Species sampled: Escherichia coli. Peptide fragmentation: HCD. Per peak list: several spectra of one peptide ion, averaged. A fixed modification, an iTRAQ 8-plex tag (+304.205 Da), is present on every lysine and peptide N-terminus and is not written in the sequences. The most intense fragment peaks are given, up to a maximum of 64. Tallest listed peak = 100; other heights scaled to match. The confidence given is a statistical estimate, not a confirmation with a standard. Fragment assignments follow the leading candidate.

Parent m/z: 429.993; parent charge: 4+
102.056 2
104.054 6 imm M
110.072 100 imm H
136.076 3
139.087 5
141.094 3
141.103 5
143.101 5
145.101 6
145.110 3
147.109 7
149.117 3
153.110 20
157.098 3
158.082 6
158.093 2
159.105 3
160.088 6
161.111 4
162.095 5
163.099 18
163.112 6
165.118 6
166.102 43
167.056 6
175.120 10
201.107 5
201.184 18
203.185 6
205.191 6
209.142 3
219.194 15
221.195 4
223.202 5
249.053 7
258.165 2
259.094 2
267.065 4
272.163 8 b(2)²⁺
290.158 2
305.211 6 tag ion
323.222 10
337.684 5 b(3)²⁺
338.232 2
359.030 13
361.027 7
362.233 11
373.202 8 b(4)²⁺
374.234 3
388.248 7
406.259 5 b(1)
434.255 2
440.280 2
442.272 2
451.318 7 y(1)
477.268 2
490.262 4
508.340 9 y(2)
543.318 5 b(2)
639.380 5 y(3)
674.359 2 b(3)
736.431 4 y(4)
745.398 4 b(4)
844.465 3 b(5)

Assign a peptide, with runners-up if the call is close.
#1 THMAVHPMGK: 99%

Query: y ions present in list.
y1, y2, y3 and y4.

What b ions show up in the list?
b1, b2, b3, b4 and b5.

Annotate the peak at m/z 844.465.
The signal at m/z 844.465 is annotated b(5): the first 5 residues (THMAV), charge 1+.

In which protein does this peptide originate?
Ribosomal large subunit pseudouridine synthase D (rluD, P33643), residues 197 to 206.